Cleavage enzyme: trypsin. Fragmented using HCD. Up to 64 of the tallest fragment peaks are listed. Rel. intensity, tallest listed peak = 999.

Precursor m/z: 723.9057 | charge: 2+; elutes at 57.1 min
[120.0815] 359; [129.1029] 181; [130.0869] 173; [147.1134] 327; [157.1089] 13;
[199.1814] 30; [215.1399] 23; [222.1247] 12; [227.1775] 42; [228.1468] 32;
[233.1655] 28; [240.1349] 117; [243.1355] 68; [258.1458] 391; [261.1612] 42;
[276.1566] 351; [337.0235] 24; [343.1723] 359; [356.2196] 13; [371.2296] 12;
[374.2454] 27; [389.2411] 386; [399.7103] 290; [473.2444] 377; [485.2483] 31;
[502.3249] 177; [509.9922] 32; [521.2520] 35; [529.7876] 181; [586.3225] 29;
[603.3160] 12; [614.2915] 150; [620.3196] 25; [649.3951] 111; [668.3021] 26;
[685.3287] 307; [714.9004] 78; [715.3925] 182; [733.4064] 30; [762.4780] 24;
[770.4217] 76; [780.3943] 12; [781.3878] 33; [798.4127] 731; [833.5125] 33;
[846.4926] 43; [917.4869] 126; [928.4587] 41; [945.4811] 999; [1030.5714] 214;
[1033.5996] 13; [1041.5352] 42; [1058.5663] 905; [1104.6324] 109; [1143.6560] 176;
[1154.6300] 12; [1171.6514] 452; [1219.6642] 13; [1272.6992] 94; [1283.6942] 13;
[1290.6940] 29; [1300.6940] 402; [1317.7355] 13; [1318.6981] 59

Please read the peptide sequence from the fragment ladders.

A neutral mass of 1445.797 Da follows from the precursor at m/z 723.9057 with charge 2+.

The y ions, taken from the C-terminus, build up from water plus a proton (19.018):
y1 147.1134: +128.0956 = K
y2 276.1566: +129.0432 = E
y3 389.2411: +113.0845 = L/I
y4 502.3249: +113.0838 = L/I
y5 649.3951: +147.0702 = F
y6 762.4780: +113.0829 = L/I
y7 833.5125: +71.0345 = A
y9 1033.5996: +200.0871 = perhaps A + E (order unknown)
y10 1104.6324: +71.0328 = A
y11 1219.6642: +115.0318 = D
y12 1290.6940: +71.0298 = A
Taking the last y ion from MH+ leaves 156.11 = R

b fragments, read from the N-terminus, starting with one proton (1.007):
b2 228.1468: +227.1395 = perhaps A + R, or L/I + N, or Q + V (order unknown)
b3 343.1723: +115.0255 = D
b5 485.2483: +142.0760 = maybe A + A
b6 614.2915: +129.0432 = E
b7 685.3287: +71.0372 = A
b8 798.4127: +113.0840 = L/I
b9 945.4811: +147.0684 = F
b10 1058.5663: +113.0852 = L/I
b11 1171.6514: +113.0851 = L/I
b12 1300.6940: +129.0426 = E
Last b -> MH+ - H2O (whole peptide): 128.10 = K

The complement of y 1033.5996 lies 71.04 from b 485.2483: A

The peptide matched here is RADAAEALFLLEK; its mass is calculated as 1445.788 Da. The steps do not tell L from I, so the letters chosen there are not shown by the ladders.

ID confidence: 0.99
Annotation: 147.11 is y_1; 276.16 is y_2; 389.24 is y_3; 502.32 is y_4; 649.40 is y_5; 762.48 is y_6; 833.51 is y_7; 1033.60 is y_9; 1104.63 is y_10; 1219.66 is y_11; 1290.69 is y_12; 228.15 is b_2; 343.17 is b_3; 485.25 is b_5; 614.29 is b_6; 685.33 is b_7; 798.41 is b_8; 399.71 is b_8^2; 945.48 is b_9; 473.24 is b_9^2; 1058.57 is b_10; 529.79 is b_10^2; 1171.65 is b_11; 1300.69 is b_12; 129.10 is y_1-18; 130.09 is y_1-17; 258.15 is y_2-18; 371.23 is y_3-18; 1272.70 is y_12-18; 668.30 is b_7-17; 781.39 is b_8-17; 928.46 is b_9-17; 1041.54 is b_10-17; 1154.63 is b_11-17; 770.42 is a_8; 917.49 is a_9; 1030.57 is a_10; 1143.66 is a_11; 714.90 is p-18^2; 715.39 is p-17^2; 199.18 is int LL-28; 215.14 is int LE-28; 227.18 is int LL; 233.17 is int LF-28; 243.14 is int LE; 261.16 is int LF; 356.22 is int LLE; 374.25 is int LFL; 120.08 is immonium F